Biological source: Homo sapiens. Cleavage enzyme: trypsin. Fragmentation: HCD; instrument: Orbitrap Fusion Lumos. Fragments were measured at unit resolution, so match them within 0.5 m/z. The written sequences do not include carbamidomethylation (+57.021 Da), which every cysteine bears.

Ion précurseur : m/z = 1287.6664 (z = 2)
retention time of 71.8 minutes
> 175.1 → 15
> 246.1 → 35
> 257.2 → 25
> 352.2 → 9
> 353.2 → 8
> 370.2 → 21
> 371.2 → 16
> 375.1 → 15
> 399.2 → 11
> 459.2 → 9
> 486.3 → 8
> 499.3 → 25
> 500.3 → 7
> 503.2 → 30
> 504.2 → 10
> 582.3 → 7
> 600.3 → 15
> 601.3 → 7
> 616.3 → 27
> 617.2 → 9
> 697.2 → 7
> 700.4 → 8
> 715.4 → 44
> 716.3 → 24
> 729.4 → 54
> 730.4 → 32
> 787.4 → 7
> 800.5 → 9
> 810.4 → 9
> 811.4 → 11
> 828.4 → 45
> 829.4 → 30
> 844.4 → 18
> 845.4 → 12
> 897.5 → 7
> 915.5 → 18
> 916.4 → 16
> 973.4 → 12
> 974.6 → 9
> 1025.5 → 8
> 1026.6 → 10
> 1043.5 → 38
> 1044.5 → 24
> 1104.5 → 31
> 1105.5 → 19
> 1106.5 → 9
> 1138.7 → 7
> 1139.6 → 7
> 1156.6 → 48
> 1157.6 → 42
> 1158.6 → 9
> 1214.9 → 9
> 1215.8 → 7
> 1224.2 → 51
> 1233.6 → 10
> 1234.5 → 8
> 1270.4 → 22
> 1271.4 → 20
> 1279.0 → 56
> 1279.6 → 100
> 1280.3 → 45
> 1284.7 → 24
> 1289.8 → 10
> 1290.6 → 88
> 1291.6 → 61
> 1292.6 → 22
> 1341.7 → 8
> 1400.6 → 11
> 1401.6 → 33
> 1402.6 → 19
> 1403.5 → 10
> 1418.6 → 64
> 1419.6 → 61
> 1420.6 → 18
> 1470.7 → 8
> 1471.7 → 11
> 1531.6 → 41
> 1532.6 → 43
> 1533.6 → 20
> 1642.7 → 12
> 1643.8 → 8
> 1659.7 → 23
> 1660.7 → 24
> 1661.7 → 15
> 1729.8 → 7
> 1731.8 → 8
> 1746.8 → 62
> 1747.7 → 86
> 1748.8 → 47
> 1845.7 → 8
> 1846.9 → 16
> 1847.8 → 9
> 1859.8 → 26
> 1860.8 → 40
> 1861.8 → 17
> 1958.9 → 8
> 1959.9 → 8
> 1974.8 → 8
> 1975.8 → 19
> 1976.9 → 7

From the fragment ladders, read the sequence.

Precursor m/z 1287.6664, charge 2+, neutral mass 2573.318 Da.

y ions read from the C-terminal end; the starting point is water plus a proton (19.018):
y1 175.1: +156.1 = R
y2 246.1: +71.0 = A
y3 375.1: +129.0 = E
y4 503.2: +128.1 = K/Q
y5 616.3: +113.1 = L/I
y6 729.4: +113.1 = L/I
y7 844.4: +115.0 = D
y8 973.4: +129.0 = E
y9 1104.5: +131.1 = M
y10 1233.6: +129.1 = E
y11 1290.6: +57.0 = G
y12 1418.6: +128.0 = K/Q
y13 1531.6: +113.0 = L/I
y14 1659.7: +128.1 = K/Q
y15 1746.8: +87.1 = S
y16 1859.8: +113.0 = L/I
y17 1974.8: +115.0 = D
Intact peptide (MH+) less the final y ion: 599.5 = unidentified residues

The b series is read from the N-terminus and starts from a proton (1.007):
b2 257.2: +256.2 = a gap consistent with K/Q + K/Q
b3 370.2: +113.0 = L/I
b4 499.3: +129.1 = E
b5 600.3: +101.0 = T
b6 715.4: +115.1 = D
b7 828.4: +113.0 = L/I
b8 915.5: +87.1 = S
b9 1043.5: +128.0 = K/Q
b10 1156.6: +113.1 = L/I
b11 1284.7: +128.1 = K/Q
b12 1341.7: +57.0 = G
b13 1470.7: +129.0 = E
b? 1845.7: +375.0 = unidentified residues
b? 1958.9: +113.2 = L/I

These steps get as far as (256.2 Da)LETDLS(K/Q)L(K/Q)GEMEDLL(K/Q)EAR, leaving the gaps open. L is written for L/I.

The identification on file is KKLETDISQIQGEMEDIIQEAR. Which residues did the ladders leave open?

Gap 256.2 -> KK (256.190)
Whole peptide: calculated 2573.301 Da, measured 2573.318.

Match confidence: 0.90
Assignments:
| m/z | ion |
|---|---|
| 1279.6 | p-NH3²⁺ |
| 1290.6 | y11 |
| 1418.6 | y12 |
| 1746.8 | y15 |
| 1291.6 | y11+i |
| 1419.6 | y12+i |
| 1279.0 | p-H2O²⁺ |
| 729.4 | y6 |
| 1156.6 | b10 |
| 828.4 | b7 |
| 715.4 | b6 |
| 1532.6 | y13+i |
| 1157.6 | b10+i |
| 1531.6 | y13 |
| 1043.5 | b9 |
| 246.1 | y2 |
| 1401.6 | y12-NH3 |
| 730.4 | y6+i |
| 1104.5 | y9 |
| 503.2 | y4 |
| 829.4 | b7+i |
| 616.3 | y5 |
| 1859.8 | y16 |
| 499.3 | b4 |
| 257.2 | b2 |
| 1284.7 | b11 |
| 1660.7 | y14+i |
| 716.3 | b6+i |
| 1044.5 | b9+i |
| 1659.7 | y14 |
| 370.2 | b3 |
| 1105.5 | y9+i |
| 1402.6 | y12-NH3+i |
| 915.5 | b8 |
| 844.4 | y7 |
| 375.1 | y3 |
| 175.1 | y1 |
| 600.3 | b5 |
| 845.4 | y7+i |
| 973.4 | y8 |
| 1642.7 | y14-NH3 |
| 811.4 | b7-NH3 |
| 1400.6 | y12-H2O |
| 1233.6 | y10 |
| 504.2 | y4+i |
| 1026.6 | b9-NH3 |
| 800.5 | a7 |
| 810.4 | b7-H2O |
| 352.2 | b3-H2O |
| 617.2 | y5+i |
| 974.6 | y8+i |
| 1974.8 | y17 |
| 1341.7 | b12 |
| 1025.5 | b9-H2O |
| 1234.5 | y10+i |
| 1958.9 | b17 |
| 486.3 | y4-NH3 |
| 1845.7 | b16 |
| 1959.9 | b17+i |
| 1643.8 | y14-NH3+i |
| 1470.7 | b13 |
| 1729.8 | y15-NH3 |
| 1138.7 | b10-H2O |
| 601.3 | b5+i |
| 697.2 | b6-H2O |
| 582.3 | b5-H2O |
| 500.3 | b4+i |
| 897.5 | b8-H2O |